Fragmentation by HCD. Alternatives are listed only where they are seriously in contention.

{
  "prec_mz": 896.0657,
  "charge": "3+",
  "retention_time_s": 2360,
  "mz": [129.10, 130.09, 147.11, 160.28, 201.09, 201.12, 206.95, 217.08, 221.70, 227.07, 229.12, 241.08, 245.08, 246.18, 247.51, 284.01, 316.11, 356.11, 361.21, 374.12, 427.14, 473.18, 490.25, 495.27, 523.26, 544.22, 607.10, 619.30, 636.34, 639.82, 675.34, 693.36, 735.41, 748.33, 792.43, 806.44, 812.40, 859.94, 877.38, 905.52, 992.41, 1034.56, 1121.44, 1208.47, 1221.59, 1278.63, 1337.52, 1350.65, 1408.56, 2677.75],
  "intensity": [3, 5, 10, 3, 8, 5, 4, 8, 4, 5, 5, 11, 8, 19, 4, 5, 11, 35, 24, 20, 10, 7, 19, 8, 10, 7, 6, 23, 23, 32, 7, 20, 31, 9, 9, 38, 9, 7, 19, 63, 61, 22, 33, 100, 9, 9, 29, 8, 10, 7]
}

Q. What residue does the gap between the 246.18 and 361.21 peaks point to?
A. A residue mass of 115.03, that of aspartate (D), matches the observed gap of 115.03.

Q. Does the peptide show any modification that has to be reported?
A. No, none to report.

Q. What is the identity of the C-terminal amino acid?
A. Lysine, K.

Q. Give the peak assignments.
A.
m/z 147.11: y1 +K
m/z 246.18: y2 +V
m/z 361.21: y3 +D
m/z 490.25: y4 +E
m/z 619.30: y5 +E
m/z 748.33: y6 +E
m/z 877.38: y7 +E
m/z 992.41: y8 +D
m/z 1121.44: y9 +E
m/z 1208.47: y10 +S
m/z 1337.52: y11 +E
m/z 1408.56: y12 +A
m/z 201.12: b2 +IS
m/z 523.26: b5 +GQH
m/z 636.34: b6 +L
m/z 735.41: b7 +V
m/z 806.44: b8 +A
m/z 905.52: b9 +V
m/z 1034.56: b10 +E
m/z 1278.63: b12 +ED
m/z 639.82: b12^2
m/z 675.34: b13^2 +A
m/z 129.10: y1-18
m/z 130.09: y1-17
m/z 495.27: a5
m/z 201.09: internal AE
m/z 217.08: internal ES
m/z 227.07: internal ED-18
m/z 229.12: internal VE
m/z 245.08: internal ED
m/z 316.11: internal EDA
m/z 356.11: internal EED-18
m/z 374.12: internal EED

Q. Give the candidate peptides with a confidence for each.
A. ISGQHLVAVEEDAESEDEEEEDVK - 99%

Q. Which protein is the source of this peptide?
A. Nucleophosmin (NPM1, P06748), residues 111 to 134.

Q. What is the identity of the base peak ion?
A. The peak at m/z 1208.47 is y10: the last 10 residues (SEDEEEEDVK), charge 1+.

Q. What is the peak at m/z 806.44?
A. At m/z 806.44 the ion is b8, which denotes the first 8 residues (ISGQHLVA), charge 1+.